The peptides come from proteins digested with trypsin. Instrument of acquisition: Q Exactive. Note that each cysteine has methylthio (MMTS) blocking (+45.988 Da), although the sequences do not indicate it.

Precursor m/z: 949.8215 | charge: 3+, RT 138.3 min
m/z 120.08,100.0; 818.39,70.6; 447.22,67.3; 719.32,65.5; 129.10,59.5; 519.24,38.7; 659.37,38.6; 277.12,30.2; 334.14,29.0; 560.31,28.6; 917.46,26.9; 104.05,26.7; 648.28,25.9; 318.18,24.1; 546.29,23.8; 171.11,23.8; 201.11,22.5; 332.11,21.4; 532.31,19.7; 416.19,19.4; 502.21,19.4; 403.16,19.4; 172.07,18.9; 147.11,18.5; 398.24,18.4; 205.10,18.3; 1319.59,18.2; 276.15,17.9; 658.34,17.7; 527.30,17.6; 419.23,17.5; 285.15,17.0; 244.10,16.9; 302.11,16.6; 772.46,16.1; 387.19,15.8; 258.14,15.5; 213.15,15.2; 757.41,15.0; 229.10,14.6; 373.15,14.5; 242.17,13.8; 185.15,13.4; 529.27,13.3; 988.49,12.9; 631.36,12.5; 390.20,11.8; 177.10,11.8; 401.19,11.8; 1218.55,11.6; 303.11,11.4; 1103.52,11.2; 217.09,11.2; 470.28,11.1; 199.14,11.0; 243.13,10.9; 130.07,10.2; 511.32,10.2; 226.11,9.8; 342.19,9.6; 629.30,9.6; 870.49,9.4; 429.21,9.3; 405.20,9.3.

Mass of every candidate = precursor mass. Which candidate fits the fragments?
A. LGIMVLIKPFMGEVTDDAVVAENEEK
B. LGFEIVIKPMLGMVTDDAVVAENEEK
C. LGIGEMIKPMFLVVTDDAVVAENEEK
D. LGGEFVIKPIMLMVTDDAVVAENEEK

B. Matched b and y ions stand at 12 for A, 17 for B, 12 for C and 12 for D.

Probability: 0.99
Explained peaks: immonium F at 120.08, y7 at 818.39, b4 at 447.22, y6 at 719.32, y1-H2O at 129.10, y4 at 519.24, b6 at 659.37, internal-GFE at 334.14, b5 at 560.31, y8 at 917.46, immonium M at 104.05, y5 at 648.28, b3 at 318.18, b2 at 171.11, internal-TDD at 332.11, a5 at 532.31, y4-NH3 at 502.21, internal-GF at 205.10, y12 at 1319.59, y2 at 276.15, a4 at 419.23, b7 at 772.46, y3-H2O at 387.19, y2-H2O at 258.14, internal-PM at 229.10, y9 at 988.49, internal-FEI at 390.20, internal-GF-CO at 177.10, y7-NH3 2+ at 401.19, y11 at 1218.55, y10 at 1103.52, internal-IKPM at 470.28, internal-EI at 243.13, internal-PML at 342.19, b4-H2O at 429.21, y3 at 405.20